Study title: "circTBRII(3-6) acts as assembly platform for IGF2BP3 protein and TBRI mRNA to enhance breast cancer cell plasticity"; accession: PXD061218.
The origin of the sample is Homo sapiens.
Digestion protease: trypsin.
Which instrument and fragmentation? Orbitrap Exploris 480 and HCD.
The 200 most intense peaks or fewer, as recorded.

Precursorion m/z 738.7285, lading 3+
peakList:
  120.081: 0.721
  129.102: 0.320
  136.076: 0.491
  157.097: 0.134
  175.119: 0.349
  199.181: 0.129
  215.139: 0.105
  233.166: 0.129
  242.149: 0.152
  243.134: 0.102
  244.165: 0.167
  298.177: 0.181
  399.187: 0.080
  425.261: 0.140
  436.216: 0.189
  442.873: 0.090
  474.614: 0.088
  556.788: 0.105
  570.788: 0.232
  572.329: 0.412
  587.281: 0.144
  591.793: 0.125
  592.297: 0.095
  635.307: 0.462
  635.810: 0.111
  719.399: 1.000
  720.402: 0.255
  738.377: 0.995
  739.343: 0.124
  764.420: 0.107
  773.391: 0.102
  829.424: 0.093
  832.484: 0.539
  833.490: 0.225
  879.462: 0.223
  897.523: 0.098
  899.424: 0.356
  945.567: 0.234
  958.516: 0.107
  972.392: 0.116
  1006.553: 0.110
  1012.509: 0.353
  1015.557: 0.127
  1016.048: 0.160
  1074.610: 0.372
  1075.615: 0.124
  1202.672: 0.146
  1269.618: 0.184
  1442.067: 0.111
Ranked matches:
- SPNTDREVLQELIFFLHR: 99%
Precursor mass error: +2.0 ppm
Intensity explained: 60%
Bonds covered: 11 of 17
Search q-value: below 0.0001
From protein: Cullin-7 (CUL7, Q14999)
Protein positions: 717-734
Measured neutral mass: 2213.164 Da
Order not shown by the fragments: S1-P2, T4-V8, L16-H17
Fragment matches: {"120.081": "immonium F", "157.097": "a2", "175.119": "y1", "215.139": "int. EL-CO", "242.149": "int. LQ", "243.134": "int. EL", "425.261": "y3", "570.788": "b10++", "572.329": "y4", "635.307": "b11++", "635.810": "b11++ iso1", "719.399": "y5", "720.402": "y5 iso1", "832.484": "y6", "833.490": "y6 iso1", "899.424": "b8", "945.567": "y7", "958.516": "y15++", "1012.509": "b9", "1015.557": "y16++", "1074.610": "y8", "1075.615": "y8 iso1", "1202.672": "y9", "1269.618": "b11"}